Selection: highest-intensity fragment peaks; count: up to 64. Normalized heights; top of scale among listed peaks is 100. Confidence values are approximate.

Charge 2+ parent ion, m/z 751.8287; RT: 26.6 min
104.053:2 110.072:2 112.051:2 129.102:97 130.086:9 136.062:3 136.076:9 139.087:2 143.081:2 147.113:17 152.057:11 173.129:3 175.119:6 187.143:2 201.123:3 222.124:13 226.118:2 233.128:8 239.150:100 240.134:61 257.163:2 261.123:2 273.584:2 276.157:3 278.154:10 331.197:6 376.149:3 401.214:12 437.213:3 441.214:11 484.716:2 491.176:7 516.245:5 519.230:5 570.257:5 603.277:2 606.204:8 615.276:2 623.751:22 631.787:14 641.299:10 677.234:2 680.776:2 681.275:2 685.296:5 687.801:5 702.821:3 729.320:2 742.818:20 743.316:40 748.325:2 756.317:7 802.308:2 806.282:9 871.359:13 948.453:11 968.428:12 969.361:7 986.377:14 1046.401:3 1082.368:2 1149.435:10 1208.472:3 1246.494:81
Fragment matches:
  104.05 immonium M
  129.10 y1-18
  130.09 y1-17
  136.08 immonium Y
  147.11 y1
  239.15 b2-18
  240.13 b2-17
  257.16 b2
  261.12 y2-17
  278.15 y2
  376.15 internal PYD
  441.21 y3
  491.18 internal PYDD
  570.26 y4
  606.20 internal PYDDD
  615.28 b5-17
  623.75 y10^2+
  641.30 y5
  687.80 y11^2+
  729.32 b6-18
  742.82 parent-18^2+
  743.32 parent-17^2+
  756.32 y6
  871.36 y7
  969.36 y8-17
  986.38 y8
  1149.44 y9
  1208.47 b10-17
  1246.49 y10
Peptide: QKPYDDDAEYMK
P(correct): 0.99
Lower-ranked matches: none found
Formula: C65H95N15O24S; Calculated mass: 1501.6395 Da; Bonds covered: 11 of 11; Protein match: Protein flightless-1 homolog (FLII, Q13045); Location: 1151-1162; Species: Homo sapiens

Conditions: Species sampled: Homo sapiens. Ions fragmented via HCD.